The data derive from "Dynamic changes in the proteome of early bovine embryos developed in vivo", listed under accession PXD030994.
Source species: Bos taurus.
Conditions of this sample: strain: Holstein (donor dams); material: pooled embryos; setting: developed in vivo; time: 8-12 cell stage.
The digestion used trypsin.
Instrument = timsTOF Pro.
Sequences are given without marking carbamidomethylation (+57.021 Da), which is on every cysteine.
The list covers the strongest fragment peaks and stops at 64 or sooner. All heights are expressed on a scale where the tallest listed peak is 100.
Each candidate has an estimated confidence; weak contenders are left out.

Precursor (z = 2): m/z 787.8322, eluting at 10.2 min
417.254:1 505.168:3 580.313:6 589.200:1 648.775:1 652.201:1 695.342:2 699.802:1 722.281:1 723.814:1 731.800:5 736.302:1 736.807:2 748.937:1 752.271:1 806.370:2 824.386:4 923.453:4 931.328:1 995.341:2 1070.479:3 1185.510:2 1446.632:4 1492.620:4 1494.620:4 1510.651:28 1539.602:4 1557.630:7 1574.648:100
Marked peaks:
  417.254 y3+
  505.168 b4+
  580.313 y4+
  648.775 y10-NH3++
  652.201 b5+
  695.342 y5+
  806.370 y6-H2O+
  824.386 y6+
  923.453 y7+
  995.341 b8+
  1070.479 y8+
  1185.510 y9+
  1574.648 parent+
Best match: NM[Oxidation]QDM[Oxidation]VEDYRNK
Est. probability: 0.99
Chemical formula: C62H99N19O25S2 | Calculated mass: 1573.6501 Da | Precursor mass error: -0.2 ppm | Intensity explained: 66% | Backbone bonds with an ion: 7 of 11 | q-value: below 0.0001 | Source protein: Keratin, type II cytoskeletal 1 (KRT1, P04264) | Observed mass: 1573.650 Da | Stretches of unproven order: N1-Q3, R10-K12